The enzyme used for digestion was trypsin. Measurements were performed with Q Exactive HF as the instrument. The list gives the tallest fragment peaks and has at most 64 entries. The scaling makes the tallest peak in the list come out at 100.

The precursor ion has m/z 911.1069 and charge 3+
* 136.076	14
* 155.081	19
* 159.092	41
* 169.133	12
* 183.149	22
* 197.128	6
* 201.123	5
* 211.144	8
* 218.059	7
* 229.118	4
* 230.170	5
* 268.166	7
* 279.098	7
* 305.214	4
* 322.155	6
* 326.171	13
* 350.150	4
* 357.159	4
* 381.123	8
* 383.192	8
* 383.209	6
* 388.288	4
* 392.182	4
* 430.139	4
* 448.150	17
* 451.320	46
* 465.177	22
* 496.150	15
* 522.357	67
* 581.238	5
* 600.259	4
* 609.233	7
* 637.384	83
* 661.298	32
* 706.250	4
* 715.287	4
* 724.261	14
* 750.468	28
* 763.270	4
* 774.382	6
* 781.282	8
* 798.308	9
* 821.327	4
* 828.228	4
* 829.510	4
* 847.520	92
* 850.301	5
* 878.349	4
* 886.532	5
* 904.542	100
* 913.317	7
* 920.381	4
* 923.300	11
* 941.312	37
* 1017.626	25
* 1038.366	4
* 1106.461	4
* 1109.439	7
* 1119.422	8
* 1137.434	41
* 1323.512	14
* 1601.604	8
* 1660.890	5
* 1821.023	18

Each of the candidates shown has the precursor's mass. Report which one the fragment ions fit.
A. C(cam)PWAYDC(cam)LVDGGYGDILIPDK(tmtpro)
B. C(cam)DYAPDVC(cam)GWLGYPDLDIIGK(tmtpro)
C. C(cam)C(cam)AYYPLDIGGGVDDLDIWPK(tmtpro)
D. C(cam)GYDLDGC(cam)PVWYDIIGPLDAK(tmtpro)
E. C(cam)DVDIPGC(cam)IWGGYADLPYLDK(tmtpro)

C(cam)GYDLDGC(cam)PVWYDIIGPLDAK(tmtpro), labeled D.

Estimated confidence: 0.99
Peaks accounted for: 136.076 (immonium Y), 155.081 (GP internal), 159.092 (immonium W), 169.133 (PV-CO internal), 183.149 (PL-CO internal), 197.128 (PV internal), 201.123 (DL-CO internal), 211.144 (PL internal), 218.059 (b2), 229.118 (DL internal), 268.166 (IGP internal), 279.098 (YD internal), 305.214 (intact tag), 322.155 (WY-CO internal), 326.171 (PLD internal), 350.150 (WY internal), 357.159 (C(cam)PV internal), 381.123 (b3), 383.192 (GPLD internal), 383.209 (PVW internal), 392.182 (YDL internal), 430.139 (DGC(cam)P internal), 451.320 (y1), 465.177 (WYD internal), 496.150 (b4), 522.357 (y2), 581.238 (a5), 609.233 (b5), 637.384 (y3), 661.298 (PVWYD internal), 706.250 (b6-H2O), 724.261 (b6), 750.468 (y4), 763.270 (b7-H2O), 774.382 (PVWYDI internal), 781.282 (b7), 829.510 (y5-H2O), 847.520 (y5), 886.532 (y6-H2O), 904.542 (y6), 913.317 (a8), 923.300 (b8-H2O), 941.312 (b8), 1017.626 (y7), 1038.366 (b9), 1109.439 (a10), 1119.422 (b10-H2O), 1137.434 (b10), 1323.512 (b11), 1601.604 (b13)